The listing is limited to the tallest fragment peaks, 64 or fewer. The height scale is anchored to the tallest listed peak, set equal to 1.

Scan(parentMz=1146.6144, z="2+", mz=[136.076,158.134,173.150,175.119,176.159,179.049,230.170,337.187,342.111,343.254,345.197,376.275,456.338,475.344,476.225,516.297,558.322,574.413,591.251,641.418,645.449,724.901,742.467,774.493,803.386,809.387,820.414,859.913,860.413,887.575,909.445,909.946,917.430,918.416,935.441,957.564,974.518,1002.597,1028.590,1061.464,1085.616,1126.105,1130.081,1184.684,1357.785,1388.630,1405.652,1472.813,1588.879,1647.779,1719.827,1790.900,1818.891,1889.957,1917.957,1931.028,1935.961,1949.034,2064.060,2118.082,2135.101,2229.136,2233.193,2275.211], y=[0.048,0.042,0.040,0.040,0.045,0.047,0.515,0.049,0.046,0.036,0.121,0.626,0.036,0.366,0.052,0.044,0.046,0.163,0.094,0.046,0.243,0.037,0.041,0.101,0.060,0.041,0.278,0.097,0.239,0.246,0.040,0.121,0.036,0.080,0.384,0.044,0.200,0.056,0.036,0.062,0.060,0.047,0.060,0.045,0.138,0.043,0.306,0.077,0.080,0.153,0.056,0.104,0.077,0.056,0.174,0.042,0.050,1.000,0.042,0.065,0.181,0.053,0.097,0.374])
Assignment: [+229.1629]-DGRFDDVQQDIEAVVK[+229.1629]
Probability correct: 0.99
Mods: a TMT 6/10/11-plex tag on the N-terminus and a TMT 6/10/11-plex tag on K16
Chemical formula: C94[13C]8H164N24[15N]2O33
Explained intensity: 53%
Neutral mass: 2291.214 Da
Fragment assignments: {"376.275": "y_1", "230.170": "cleaved tag", "935.441": "b_6", "475.344": "y_2", "1405.652": "b_10", "820.414": "b_5", "887.575": "y_6", "645.449": "y_4", "974.518": "y_15++", "574.413": "y_3", "1647.779": "b_12", "1357.785": "y_10", "345.197": "b_1", "774.493": "y_5", "859.913": "b_13++", "918.416": "b_6-NH3", "1472.813": "y_11", "803.386": "b_5-NH3", "1002.597": "y_7", "476.225": "internal GRFD", "558.322": "b_3", "1388.630": "b_10-NH3", "909.445": "b_14++", "917.430": "b_6-H2O"}

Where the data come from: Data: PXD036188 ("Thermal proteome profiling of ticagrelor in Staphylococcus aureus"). Sampled organism(s): Staphylococcus aureus. Sample details: tmt mix: ticagrelor doses and temperatures (2D thermal proteome profiling). Proteolysis was carried out with trypsin. The peptides were measured on Q Exactive.